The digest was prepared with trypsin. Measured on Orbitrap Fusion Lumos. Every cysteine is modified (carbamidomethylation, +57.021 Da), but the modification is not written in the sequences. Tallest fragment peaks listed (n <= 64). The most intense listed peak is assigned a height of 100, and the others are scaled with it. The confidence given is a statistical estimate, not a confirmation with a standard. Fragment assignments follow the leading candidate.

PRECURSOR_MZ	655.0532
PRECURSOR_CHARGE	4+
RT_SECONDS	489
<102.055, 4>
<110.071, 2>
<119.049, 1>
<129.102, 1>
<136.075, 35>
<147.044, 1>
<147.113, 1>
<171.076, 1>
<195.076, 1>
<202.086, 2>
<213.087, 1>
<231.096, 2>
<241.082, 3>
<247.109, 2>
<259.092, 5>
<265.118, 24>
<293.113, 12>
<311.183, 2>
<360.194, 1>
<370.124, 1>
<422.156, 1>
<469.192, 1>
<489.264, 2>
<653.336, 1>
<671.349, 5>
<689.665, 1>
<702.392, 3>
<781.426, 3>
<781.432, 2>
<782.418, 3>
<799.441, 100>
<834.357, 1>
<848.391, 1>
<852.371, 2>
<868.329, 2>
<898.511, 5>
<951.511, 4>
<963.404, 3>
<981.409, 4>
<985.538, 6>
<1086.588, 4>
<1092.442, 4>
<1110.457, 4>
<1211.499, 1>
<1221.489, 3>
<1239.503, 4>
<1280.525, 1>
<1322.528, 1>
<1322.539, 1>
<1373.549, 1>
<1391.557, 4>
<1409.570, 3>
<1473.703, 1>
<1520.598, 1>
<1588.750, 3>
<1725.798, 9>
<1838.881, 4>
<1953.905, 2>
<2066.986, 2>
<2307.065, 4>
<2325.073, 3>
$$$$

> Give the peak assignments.
y1+ +K at 147.113, y5+ at 489.264, y7+ +GR at 702.392, y8+ +P at 799.441, y9+ +V at 898.511, y10+ +S at 985.538, y11+ +T at 1086.588, y14+ +EEE at 1473.703, y15+ +D at 1588.750, y16+ +H at 1725.798, y17+ +L at 1838.881, y18+ +D at 1953.905, y19+ +L at 2066.986, y19+++ at 689.665, y21+ +EE at 2325.073, b2+ +YE at 293.113, b3+ +E at 422.156, y1-H2O+ at 129.102, y8-H2O+ at 781.432, y8-NH3+ at 782.418, y21-H2O+ at 2307.065, a2+ at 265.118, internal ET-H2O at 213.087, internal ET at 231.096, internal EE-H2O at 241.082, internal EE at 259.092, internal PGR at 311.183, Imm-E at 102.055, Imm-H at 110.071, Imm-Y at 136.075

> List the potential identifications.
1) YEEELDLHDEEETSVPGRPGSTK | 0.99

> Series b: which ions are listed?
b2 and b3.

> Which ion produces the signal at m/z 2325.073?
Peak at m/z 2325.073, assigned y21+: the last 21 residues (EELDLHDEEETSVPGRPGSTK), charge 1+.

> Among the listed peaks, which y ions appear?
y1, y5, y7, y8, y9, y10, y11, y14, y15, y16, y17, y18, y19 and y21.